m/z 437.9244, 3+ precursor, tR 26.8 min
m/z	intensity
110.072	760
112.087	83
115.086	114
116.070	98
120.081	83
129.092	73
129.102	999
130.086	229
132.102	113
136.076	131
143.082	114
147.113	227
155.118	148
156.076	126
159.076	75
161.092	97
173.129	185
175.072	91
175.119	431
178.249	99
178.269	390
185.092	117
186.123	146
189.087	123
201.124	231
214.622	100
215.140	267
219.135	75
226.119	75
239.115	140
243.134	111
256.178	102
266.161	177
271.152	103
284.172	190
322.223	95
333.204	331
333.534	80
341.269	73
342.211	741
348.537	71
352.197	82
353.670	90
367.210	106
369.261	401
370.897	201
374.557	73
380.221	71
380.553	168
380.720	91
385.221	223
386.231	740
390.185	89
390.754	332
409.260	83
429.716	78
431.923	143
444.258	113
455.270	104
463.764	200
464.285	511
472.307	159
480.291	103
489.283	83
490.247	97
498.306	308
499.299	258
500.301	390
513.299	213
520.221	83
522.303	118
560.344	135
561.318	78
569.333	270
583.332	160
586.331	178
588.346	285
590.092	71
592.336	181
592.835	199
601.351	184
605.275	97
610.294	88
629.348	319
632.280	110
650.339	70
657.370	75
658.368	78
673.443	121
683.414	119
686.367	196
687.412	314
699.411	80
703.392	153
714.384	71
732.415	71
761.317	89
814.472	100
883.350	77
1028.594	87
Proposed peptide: RVLMEGKLTHK
Probability correct: 0.99
Mods: none | Formula: C57H102N18O15S | Share of listed intensity explained: 42% | Cleavages seen: 9 of 10 | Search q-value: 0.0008 | Protein: NudC domain-containing protein 3 (NUDCD3, Q8IVD9) | Taxon: Homo sapiens | Precursor neutral mass: 1310.751 Da
Explained peaks:
ion	m/z
y1-H2O+	129.102
imm(H)	110.072
y6++	342.211
b3+	369.261
b4+	500.301
y6-H2O++	333.204
b5+	629.348
y4+	498.306
y10-H2O++	569.333
y1-NH3+	130.086
y1+	147.113
y3+	385.221
b6+	686.367
y2+	284.172
a5+	601.351
y2-H2O+	266.161
b10++	583.332
a4+	472.307
prec-H2O+++	431.923
y6+	683.414
y3-H2O+	367.210
b8-H2O++	455.270
y4-H2O+	480.291
b2+	256.178
b7+	814.472
b9+	1028.594
imm(R-NH3)	112.087
b2-NH3++	120.081
int(LTH)	352.197
a6+	658.368
a3+	341.269

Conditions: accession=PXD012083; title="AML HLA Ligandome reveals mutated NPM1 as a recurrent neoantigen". Organism: Homo sapiens. The study profiles HLA class I and class II (HLA-DR) ligandomes of primary acute myeloid leukemia tumor samples and two AML cell lines to look for endogenous neoantigens from recurrent shared mutations such as NPM1. Thirteen patient PBMC samples were each measured three times with complementary acquisition methods on an Orbitrap Elite, and the cell lines were measured on a Fusion Lumos. Conditions of this sample: clinical group: acute myeloid leukemia; extract: HLA-bound peptides (immunoprecipitation). A protease was not used on the sample before the peptides were measured. How were the ions fragmented? By HCD.